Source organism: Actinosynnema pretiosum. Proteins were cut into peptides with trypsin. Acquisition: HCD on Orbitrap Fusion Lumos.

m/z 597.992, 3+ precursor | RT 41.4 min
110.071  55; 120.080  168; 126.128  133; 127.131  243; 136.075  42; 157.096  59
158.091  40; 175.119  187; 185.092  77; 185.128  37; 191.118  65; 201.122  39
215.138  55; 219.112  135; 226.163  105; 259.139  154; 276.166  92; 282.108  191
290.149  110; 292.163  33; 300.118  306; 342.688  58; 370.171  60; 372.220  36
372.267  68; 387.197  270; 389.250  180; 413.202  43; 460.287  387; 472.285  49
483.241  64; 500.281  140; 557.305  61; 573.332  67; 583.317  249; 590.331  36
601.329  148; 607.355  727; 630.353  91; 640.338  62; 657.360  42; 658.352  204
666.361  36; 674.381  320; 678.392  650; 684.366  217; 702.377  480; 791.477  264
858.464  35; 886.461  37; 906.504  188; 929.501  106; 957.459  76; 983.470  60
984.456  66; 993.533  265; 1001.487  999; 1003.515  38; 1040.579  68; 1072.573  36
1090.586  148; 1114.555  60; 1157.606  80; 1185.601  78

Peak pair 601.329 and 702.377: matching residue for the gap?
Between the peaks lies a gap of 101.048, matching threonine (T), for which the residue mass is 101.048.

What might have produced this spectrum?
  RTEITTPSDLAFAITR (99%)

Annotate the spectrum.
1001.487: b9
607.355: y5
678.392: y6
702.377: b6
460.287: y4
674.381: a6
300.118: PSD internal
387.197: b3
993.533: y9
791.477: y7
583.317: b5-H2O
684.366: b6-H2O
282.108: PSD-H2O internal
906.504: y8
175.119: y1
389.250: y3
120.080: F immonium
259.139: y2-NH3
601.329: b5
1090.586: y10
500.281: b4
219.112: AF internal
290.149: AFA internal
276.166: y2
1157.606: a11
1185.601: b11
185.092: PS internal
573.332: a5
984.456: b9-NH3
191.118: AF-CO internal
983.470: b9-H2O
370.171: b3-NH3
157.096: PS-CO internal
342.688: b6-H2O++
215.138: IT internal
472.285: a4
413.202: PSDL internal
158.091: y1-NH3
185.128: LA internal
886.461: b8
1072.573: y10-H2O
372.220: y3-NH3
590.331: y5-NH3
858.464: a8
292.163: b5-H2O++

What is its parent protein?
SRPBCC domain-containing protein (KCV87_25035, A0AA45L3E4), residues 30 to 45.

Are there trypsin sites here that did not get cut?
1, on the C-terminal side of R1.

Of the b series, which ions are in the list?
b3, b4, b5, b6, b8, b9 and b11.

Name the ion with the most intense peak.
m/z 1001.487 is due to b9, that is, the first 9 residues (RTEITTPSD), charge 1+.